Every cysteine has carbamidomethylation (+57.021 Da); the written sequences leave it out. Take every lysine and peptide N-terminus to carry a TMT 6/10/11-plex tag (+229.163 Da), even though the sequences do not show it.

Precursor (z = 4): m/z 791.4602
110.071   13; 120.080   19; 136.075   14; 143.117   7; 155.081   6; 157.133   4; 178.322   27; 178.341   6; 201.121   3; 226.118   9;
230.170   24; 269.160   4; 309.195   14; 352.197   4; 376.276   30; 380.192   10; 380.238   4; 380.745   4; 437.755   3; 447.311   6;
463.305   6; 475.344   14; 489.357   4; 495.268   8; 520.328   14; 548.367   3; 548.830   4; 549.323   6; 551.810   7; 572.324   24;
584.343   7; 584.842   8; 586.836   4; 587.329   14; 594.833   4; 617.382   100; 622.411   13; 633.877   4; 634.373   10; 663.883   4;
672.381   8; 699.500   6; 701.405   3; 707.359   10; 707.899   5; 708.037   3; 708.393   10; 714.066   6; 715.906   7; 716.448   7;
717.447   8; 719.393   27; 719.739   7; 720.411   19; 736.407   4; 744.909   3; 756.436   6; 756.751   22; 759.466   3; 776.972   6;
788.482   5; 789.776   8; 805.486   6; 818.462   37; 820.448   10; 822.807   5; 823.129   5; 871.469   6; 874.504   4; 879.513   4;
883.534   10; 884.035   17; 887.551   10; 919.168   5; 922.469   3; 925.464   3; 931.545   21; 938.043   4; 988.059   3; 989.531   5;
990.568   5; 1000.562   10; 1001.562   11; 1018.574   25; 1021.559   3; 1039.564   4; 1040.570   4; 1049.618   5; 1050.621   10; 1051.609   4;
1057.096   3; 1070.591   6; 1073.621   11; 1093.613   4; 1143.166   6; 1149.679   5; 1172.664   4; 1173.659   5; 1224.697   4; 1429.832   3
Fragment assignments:
y4: 617.38
b5: 818.46
y1: 376.28
b4: 719.39
b7: 1018.57
whole tag: 230.17
b3: 572.32
b6: 931.55
imm. F: 120.08
y12(2+) 13C: 884.04
y3: 520.33
imm. Y: 136.08
y4(2+): 309.20
b7-18 13C: 1001.56
PYKVAV internal: 887.55
y12(2+): 883.53
PGPQ internal: 380.19
b7-18: 1000.56
PQ internal: 226.12
PYKV internal: 717.45
y5: 716.45
y2: 463.31
PG internal: 155.08
PYKVA internal: 788.48
y8: 1049.62
y6: 879.51
LS internal: 201.12
Candidate sequences: {"INDFVLSPGPQPYKVAVYVPGSK": 0.99}
Formula: C141[13C]12H239N30[15N]3O38 | Mass error: +0.6 ppm | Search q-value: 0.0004 | Species: Homo sapiens | Precursor neutral mass: 3161.812 Da | Stretches of unproven order: I1-D3, P8-Q11, P12-V15, A16-V17

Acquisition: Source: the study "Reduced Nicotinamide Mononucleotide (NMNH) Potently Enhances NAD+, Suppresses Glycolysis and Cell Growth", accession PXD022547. Sampled organism(s): Homo sapiens. Sample conditions: material: cultured cells. Proteolytic enzyme: trypsin. MS instrument: Orbitrap Fusion Lumos | fragmentation: HCD.